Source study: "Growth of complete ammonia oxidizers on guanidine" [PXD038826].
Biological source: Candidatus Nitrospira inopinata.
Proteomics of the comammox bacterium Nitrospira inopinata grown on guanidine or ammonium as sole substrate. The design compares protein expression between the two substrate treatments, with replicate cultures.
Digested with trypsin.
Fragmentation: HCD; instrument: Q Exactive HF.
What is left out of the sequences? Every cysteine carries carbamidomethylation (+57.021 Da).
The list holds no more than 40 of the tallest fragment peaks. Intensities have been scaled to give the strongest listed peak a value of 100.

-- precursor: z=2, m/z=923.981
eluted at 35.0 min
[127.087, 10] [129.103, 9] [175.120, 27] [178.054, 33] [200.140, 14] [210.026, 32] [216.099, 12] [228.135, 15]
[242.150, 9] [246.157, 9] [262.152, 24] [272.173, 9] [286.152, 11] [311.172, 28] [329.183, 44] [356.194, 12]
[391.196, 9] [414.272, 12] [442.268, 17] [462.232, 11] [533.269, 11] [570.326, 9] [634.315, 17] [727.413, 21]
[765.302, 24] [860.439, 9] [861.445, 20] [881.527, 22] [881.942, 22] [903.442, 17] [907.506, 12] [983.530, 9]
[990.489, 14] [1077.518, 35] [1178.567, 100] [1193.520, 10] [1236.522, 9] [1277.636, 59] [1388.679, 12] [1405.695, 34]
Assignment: ITNLQVTSENLTAAESR (0.99)
Elemental formula: C76H131N23O30; Matched intensity: 67%; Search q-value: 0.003; Source protein: Flagellin (hag, A0A0S4KVJ2); Species: Candidatus Nitrospira; Precursor neutral mass: 1845.947 Da
Annotation: 175.120: y1; 200.140: internal NL-CO; 216.099: internal TN; 228.135: internal NL; 242.150: internal LQ; 262.152: y2; 311.172: b3-H2O; 329.183: b3; 356.194: internal NLQ; 391.196: y3; 414.272: a4; 442.268: b4; 462.232: y4; 533.269: y5; 570.326: b5; 634.315: y6; 861.445: y8; 990.489: y9; 1077.518: y10; 1178.567: y11; 1277.636: y12; 1388.679: y13-NH3; 1405.695: y13